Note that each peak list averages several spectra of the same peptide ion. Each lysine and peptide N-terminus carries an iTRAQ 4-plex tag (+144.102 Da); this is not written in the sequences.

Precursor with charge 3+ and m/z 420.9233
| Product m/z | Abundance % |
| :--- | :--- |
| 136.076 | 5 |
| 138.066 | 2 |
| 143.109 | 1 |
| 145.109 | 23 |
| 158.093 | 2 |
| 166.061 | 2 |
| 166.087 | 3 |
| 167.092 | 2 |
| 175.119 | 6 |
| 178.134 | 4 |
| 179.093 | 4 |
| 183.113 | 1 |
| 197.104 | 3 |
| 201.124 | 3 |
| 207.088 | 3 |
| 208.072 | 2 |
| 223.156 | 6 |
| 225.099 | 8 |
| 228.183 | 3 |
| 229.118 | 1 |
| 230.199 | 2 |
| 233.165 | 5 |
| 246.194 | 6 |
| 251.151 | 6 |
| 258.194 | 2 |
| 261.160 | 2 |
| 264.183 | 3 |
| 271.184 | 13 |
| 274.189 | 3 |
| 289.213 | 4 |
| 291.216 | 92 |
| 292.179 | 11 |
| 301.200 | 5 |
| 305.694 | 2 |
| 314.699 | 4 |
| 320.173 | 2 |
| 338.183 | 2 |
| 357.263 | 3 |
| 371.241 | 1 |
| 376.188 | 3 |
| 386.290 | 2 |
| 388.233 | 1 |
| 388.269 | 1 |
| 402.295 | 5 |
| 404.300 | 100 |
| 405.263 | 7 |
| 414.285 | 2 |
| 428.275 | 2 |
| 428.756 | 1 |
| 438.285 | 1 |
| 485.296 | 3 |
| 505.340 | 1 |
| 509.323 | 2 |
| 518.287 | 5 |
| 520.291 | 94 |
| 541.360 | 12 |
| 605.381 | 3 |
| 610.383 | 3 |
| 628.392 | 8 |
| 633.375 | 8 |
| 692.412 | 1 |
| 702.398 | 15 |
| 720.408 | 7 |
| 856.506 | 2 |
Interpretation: FLDISHLK (confidence 99%)
Modified residues: only the fixed ones; Elemental formula: C54[13C]6H97N13[15N]2O14; Calculated mass: 1259.7481 Da; Bond coverage: 7 of 7; Order not fixed by the main ion series: none
Peaks accounted for:
y1: 291.216
y2: 404.300
y3: 541.360
y3(2+): 271.184
y4: 628.392
y4(2+): 314.699
y5(2+): 371.241
y6: 856.506
y6(2+): 428.756
y7(2+): 485.296
b1: 292.179
b2: 405.263
b3: 520.291
b4: 633.375
b5: 720.408
y1-17: 274.189
y2-18: 386.290
y4-18: 610.383
y4-18(2+): 305.694
b5-18: 702.398
a1: 264.183
a4: 605.381
a5: 692.412
IS-18 internal: 183.113
SH-28 internal: 197.104
IS internal: 201.124
SH-18 internal: 207.088
HL-28 internal: 223.156
SH internal: 225.099
LD internal: 229.118
HL internal: 251.151
ISH-18 internal: 320.173
ISH internal: 338.183
cleaved tag: 145.109

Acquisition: The biological material was derived from Plasmodium falciparum. Tandem mass spectra were obtained by HCD.